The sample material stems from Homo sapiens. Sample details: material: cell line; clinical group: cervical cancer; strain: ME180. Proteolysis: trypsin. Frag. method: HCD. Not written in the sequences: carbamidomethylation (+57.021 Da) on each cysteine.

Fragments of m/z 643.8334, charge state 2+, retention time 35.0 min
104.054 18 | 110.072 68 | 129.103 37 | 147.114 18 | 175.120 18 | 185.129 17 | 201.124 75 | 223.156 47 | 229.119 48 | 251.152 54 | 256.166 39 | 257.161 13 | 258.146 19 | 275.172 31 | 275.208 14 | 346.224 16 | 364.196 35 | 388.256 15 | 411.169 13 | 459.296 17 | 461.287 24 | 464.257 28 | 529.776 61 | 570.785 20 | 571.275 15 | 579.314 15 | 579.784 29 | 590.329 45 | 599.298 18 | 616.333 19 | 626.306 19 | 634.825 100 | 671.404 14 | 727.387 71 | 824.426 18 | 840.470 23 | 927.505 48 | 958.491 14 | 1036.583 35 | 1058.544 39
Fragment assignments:
147.114  y1 +K
461.287  y4 +ASR
590.329  y5 +E
727.387  y6 +H
364.196  y6^2
840.470  y7 +L
927.505  y8 +S
464.257  y8^2
1058.544  y9 +M
529.776  y9^2
579.314  y10^2 +V
229.119  b2 +EV
570.785  b10^2
129.103  y1-H2O
201.124  a2
634.825  precursor-H2O^2
223.156  internal LH-CO
251.152  internal LH
104.054  Imm-M
110.072  Imm-H
Assignment: EVMSLHEASRK
Conf.: 99%
Modified residues: none | Precursor neutral mass: 1285.652 Da | Residues the ladder does not order: A8-R10